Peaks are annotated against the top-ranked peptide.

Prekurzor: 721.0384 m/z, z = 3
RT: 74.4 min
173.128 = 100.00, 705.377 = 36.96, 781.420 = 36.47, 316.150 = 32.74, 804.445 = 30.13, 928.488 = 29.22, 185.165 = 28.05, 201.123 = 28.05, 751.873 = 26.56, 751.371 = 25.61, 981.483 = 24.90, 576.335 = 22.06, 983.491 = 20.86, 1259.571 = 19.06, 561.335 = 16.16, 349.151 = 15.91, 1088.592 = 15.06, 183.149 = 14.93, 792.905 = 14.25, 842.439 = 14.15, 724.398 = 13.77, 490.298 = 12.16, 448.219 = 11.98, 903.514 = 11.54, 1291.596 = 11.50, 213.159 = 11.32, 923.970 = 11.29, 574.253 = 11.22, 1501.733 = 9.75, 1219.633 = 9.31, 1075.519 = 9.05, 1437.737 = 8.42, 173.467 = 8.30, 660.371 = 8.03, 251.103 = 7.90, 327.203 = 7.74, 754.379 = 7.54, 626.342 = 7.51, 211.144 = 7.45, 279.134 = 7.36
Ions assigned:
490.30 y4
561.34 y5 +A
724.40 y6 +Y
781.42 y7 +G
928.49 y8 +F
1075.52 y9 +M[+15.9949]
1291.60 y11 +SE
1501.73 y13 +PL
751.37 y13++
213.16 b2 +VI
327.20 b3 +N
660.37 b6 +SFV
1437.74 y13-CH4SO
185.17 a2
349.15 internal-NSF
448.22 internal-NSFV
574.25 internal-PLSEM[+15.9949]
751.87 y13++ iso1
Interpretation: VINSFVPLSEM[+15.9949]FGYATTLR
Posterior probability: 99%
Elemental formula: C99H153N23O29S
Matched intensity: 39%
Backbone bonds with an ion: 10 of 18
Residues the ladder does not order: V1-I2, S4-V6, P7-L8, S9-E10, T16-R19

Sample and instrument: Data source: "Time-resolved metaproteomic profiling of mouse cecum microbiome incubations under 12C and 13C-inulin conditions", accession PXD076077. Peptides were produced with trypsin as the protease. Fragment spectra were generated by HCD and measured on Orbitrap Fusion.